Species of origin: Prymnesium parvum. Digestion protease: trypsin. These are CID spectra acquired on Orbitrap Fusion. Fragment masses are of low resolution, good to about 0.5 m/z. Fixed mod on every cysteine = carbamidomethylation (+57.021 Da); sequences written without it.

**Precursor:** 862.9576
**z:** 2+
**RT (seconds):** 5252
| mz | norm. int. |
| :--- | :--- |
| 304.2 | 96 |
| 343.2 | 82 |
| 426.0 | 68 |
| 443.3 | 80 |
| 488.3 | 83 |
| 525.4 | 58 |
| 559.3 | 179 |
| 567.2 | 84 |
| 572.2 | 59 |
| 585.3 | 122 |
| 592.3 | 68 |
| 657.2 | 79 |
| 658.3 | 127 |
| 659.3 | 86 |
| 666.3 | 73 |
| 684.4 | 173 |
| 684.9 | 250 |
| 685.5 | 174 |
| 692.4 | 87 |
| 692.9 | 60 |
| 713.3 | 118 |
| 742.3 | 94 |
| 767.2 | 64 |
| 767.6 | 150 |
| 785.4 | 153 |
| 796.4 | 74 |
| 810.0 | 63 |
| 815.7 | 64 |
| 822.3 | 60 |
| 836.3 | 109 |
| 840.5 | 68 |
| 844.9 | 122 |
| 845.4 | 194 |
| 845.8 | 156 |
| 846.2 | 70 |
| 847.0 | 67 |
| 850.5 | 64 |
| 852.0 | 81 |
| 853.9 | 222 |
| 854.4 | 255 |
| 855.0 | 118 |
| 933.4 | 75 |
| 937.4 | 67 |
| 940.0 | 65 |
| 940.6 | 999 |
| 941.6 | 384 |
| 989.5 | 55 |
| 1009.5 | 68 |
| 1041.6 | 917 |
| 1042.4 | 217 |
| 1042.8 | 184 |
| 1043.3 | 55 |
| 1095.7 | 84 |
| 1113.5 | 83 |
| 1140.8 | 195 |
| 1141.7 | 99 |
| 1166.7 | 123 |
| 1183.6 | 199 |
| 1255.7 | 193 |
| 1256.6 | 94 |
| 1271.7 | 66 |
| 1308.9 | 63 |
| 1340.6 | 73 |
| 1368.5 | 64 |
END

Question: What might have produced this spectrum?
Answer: IEVQDVTPNAVAAIER
Probability: 99%

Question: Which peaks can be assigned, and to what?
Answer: y2 (304.2), y4 (488.3), y5 (559.3), b5 (585.3), y6 (658.3), b6-H2O (666.3), b6 (684.4), y13²⁺ (692.4), b7 (785.4), precursor-H2O²⁺ (853.9), y9 (940.6), y9 isotope (941.6), y10 (1041.6), y11 (1140.8), y11 isotope (1141.7), b11 (1166.7), y12 (1255.7), y12 isotope (1256.6), b13 (1308.9)

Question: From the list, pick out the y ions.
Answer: y2, y4, y5, y6, y9, y10, y11, y12 and y13.